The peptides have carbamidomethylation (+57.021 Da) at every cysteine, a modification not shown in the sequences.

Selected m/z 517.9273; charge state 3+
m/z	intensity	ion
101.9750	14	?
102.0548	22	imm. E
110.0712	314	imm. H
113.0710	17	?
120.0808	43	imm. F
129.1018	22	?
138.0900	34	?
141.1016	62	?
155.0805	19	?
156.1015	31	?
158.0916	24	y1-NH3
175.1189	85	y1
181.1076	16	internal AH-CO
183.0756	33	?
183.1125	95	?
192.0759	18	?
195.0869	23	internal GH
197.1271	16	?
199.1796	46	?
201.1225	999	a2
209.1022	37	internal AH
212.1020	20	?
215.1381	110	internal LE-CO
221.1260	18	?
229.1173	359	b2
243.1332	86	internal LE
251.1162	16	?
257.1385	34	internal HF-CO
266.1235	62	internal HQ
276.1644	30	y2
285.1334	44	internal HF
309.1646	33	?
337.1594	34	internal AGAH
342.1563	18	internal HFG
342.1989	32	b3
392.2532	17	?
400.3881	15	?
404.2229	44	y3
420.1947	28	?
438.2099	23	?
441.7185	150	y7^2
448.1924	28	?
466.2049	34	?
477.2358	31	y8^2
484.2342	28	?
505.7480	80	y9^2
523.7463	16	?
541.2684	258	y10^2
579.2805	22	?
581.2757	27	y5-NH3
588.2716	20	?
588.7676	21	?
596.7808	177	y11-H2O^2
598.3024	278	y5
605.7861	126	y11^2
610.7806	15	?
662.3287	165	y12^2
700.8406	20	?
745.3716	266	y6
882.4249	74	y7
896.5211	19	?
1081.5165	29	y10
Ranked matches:
1. DLLEAGAHFGHQTR (confidence 99%)
Molecular formula: C67H102N22O21 | Theoretical neutral mass: 1550.7590 Da | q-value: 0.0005 | Measured neutral mass: 1550.760 Da | Stretches of unproven order: D1-L2, G10-H11

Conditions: The protein sample was treated with trypsin for digestion. Instrument: Q Exactive, HCD.